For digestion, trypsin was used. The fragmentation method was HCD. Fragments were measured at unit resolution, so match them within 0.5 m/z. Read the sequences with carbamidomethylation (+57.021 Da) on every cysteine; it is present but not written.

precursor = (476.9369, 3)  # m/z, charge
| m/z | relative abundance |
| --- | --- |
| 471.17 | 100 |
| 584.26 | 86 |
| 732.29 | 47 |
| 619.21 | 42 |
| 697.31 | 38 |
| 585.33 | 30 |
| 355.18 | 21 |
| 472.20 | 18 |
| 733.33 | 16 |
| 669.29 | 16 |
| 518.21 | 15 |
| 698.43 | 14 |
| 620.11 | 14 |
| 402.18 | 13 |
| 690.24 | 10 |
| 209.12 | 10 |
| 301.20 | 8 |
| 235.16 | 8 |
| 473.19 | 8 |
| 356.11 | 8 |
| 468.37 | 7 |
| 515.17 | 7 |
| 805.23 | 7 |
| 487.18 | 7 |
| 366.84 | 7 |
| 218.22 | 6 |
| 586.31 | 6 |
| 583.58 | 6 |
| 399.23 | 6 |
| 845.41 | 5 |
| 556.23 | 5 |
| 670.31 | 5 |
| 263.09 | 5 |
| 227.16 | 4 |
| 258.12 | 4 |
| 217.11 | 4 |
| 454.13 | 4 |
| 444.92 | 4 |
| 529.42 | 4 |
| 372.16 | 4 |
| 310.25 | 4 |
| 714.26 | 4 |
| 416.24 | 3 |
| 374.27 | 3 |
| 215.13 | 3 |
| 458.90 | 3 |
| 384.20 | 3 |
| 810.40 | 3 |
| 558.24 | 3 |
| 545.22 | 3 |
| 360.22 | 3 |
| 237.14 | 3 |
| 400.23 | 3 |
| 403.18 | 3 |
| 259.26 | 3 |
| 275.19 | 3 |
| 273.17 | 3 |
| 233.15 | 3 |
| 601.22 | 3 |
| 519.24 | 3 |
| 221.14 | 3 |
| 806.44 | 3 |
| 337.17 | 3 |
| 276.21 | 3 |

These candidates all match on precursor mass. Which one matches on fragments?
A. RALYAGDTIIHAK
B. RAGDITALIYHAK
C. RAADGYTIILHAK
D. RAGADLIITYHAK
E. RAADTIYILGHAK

Answer: D (RAGADLIITYHAK). The b and y ion matches total 7 for A, 9 for B, 5 for C, 15 for D and 6 for E.

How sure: very strong, 99%
Peak labels: y3-H2O = 337.17, y3 = 355.18, b5-NH3 = 454.13, y4 = 518.21, y4 M+1 = 519.24, b6 = 584.26, b6 M+1 = 585.33, y5 = 619.21, y5 M+1 = 620.11, a7 = 669.29, b7 = 697.31, b7 M+1 = 698.43, y6 = 732.29, y6 M+1 = 733.33, b8 = 810.40, y7 = 845.41